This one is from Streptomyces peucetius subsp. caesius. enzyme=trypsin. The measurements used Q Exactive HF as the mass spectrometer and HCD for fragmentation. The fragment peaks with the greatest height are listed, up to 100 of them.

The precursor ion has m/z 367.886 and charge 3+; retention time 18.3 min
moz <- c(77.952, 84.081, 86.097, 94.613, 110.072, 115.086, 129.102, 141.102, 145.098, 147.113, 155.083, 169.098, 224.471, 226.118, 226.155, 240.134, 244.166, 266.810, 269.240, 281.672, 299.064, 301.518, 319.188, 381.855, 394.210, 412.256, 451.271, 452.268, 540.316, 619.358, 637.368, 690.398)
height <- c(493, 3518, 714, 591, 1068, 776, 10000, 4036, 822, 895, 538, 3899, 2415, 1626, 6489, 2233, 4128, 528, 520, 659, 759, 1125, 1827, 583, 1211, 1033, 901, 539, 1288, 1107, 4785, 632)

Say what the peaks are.
129.102	y1-18
226.155	y2-18
637.368	y7
244.166	y2
141.102	a2
169.098	b2
84.081	immonium K-17
240.134	b3
319.188	y7^2
226.118	PGA internal
540.316	y6
394.210	PGAPA internal
619.358	b7
412.256	y4
451.271	PKPGA internal
147.113	y1
281.672	b6^2
690.398	b8
155.083	PG internal

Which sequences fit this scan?
PAAPKPGAPAPK 99%

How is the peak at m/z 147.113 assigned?
Peak at m/z 147.113, assigned y1: the last residue (K), charge 1+.

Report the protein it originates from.
Translation initiation factor IF-2 (infB, A0ABY6IDD9), residues 86 to 97.